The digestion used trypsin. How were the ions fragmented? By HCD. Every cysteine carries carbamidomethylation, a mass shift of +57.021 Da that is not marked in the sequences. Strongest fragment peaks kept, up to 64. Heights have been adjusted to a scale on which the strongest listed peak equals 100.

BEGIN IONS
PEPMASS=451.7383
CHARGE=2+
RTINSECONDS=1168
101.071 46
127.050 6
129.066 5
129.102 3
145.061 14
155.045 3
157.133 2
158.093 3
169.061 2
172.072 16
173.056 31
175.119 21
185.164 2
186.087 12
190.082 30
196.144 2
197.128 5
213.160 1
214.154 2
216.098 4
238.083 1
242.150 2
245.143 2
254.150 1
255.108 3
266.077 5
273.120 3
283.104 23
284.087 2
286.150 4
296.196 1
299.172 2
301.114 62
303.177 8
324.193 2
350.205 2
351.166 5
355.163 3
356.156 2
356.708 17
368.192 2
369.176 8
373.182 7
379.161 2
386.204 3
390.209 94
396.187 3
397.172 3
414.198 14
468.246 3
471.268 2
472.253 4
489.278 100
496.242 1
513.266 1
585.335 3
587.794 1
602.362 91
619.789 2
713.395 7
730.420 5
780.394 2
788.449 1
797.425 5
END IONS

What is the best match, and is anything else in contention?
DGQLVSQR (99%)

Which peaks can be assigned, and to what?
175.119 y1+ +R
303.177 y2+ +Q
390.209 y3+ +S
489.278 y4+ +V
245.143 y4++
602.362 y5+ +L
730.420 y6+ +Q
173.056 b2+ +DG
301.114 b3+ +Q
414.198 b4+ +L
513.266 b5+ +V
158.093 y1-NH3+
286.150 y2-NH3+
373.182 y3-NH3+
471.268 y4-H2O+
472.253 y4-NH3+
585.335 y5-NH3+
713.395 y6-NH3+
356.708 y6-H2O++
155.045 b2-H2O+
283.104 b3-H2O+
284.087 b3-NH3+
396.187 b4-H2O+
397.172 b4-NH3+
496.242 b5-NH3+
145.061 a2+
273.120 a3+
386.204 a4+
185.164 int(LV-CO)
186.087 int(GQ)
213.160 int(LV)
214.154 int(QL-CO)
216.098 int(SQ)
242.150 int(QL)
299.172 int(GQL)
101.071 imm(Q)

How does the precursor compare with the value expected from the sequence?
Taking 451.7381 as the calculated m/z, the error equals +0.3 ppm.

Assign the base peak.
For m/z 489.278, the assignment is y4+: the last 4 residues (VSQR), charge 1+.

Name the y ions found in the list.
y1, y2, y3, y4, y5 and y6.

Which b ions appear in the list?
b2, b3, b4 and b5.